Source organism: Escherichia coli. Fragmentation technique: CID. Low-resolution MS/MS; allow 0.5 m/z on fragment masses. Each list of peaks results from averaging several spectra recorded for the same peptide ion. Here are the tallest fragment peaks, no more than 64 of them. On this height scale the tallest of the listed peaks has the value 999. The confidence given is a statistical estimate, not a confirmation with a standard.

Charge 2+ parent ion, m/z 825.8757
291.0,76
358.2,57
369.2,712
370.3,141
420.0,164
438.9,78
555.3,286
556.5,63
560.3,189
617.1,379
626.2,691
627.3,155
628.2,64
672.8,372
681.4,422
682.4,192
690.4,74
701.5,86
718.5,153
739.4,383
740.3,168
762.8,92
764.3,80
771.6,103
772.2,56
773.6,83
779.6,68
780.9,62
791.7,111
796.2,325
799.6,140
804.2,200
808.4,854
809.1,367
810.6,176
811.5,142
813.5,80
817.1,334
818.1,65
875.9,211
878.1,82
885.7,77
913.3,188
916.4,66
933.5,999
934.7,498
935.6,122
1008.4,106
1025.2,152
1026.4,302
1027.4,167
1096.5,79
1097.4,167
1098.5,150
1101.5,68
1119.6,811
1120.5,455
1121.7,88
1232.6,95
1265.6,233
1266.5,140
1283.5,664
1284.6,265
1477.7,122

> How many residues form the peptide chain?
Number of residues: 14.

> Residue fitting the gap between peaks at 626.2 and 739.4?
The gap comes to 113.2. The residue that fits is leucine or isoleucine (L/I), residue mass 113.1.

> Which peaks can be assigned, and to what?
369.2,y3
370.3,y3 M+1
438.9,y8^2+
555.3,y5
560.3,y10^2+
617.1,y11^2+
626.2,y6
627.3,y6 M+1
681.4,y12^2+
690.4,a5
718.5,b5
739.4,y7
740.3,y7 M+1
817.1,precursor-H2O^2+
916.4,y9-NH3
933.5,y9
1096.5,b9
1101.5,y10-H2O
1119.6,y10
1120.5,y10 M+1
1232.6,y11

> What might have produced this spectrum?
C[Carbamidomethyl]EEIWGHLAADGHR (very strong)

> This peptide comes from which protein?
ATP-dependent RNA helicase RhlB (rhlB, P0A8J8), residues 269 to 282.

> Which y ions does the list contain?
y3, y5, y6, y7, y8, y9, y10, y11 and y12.